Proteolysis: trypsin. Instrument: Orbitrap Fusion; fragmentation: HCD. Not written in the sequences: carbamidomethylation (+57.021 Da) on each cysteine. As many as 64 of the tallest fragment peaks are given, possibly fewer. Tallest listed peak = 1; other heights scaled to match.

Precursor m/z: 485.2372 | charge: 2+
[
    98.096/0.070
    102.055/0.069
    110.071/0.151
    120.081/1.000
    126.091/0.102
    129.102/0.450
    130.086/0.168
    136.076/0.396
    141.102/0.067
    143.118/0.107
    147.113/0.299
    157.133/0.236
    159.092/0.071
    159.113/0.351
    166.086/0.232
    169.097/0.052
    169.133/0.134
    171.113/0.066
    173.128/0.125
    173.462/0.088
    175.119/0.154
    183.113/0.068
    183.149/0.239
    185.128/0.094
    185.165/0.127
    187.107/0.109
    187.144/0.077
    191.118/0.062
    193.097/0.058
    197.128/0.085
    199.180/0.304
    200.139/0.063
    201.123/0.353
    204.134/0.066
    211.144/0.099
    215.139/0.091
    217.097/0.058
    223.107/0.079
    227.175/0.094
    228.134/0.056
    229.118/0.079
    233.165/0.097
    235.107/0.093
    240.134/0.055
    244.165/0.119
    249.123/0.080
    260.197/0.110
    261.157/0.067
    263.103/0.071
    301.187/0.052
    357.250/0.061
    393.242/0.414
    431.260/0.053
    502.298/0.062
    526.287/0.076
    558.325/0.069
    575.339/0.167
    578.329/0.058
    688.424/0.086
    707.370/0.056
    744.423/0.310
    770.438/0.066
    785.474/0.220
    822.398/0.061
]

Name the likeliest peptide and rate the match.
1. FDEFGNLK | confident, 99%

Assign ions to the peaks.
102.055 = Imm-E; 120.081 = Imm-F; 129.102 = y1-H2O; 130.086 = y1-NH3; 147.113 = y1; 235.107 = a2; 260.197 = y2; 263.103 = b2; 431.260 = y4; 578.329 = y5; 707.370 = y6; 822.398 = y7

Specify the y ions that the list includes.
y1, y2, y4, y5, y6 and y7.

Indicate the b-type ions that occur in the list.
b2.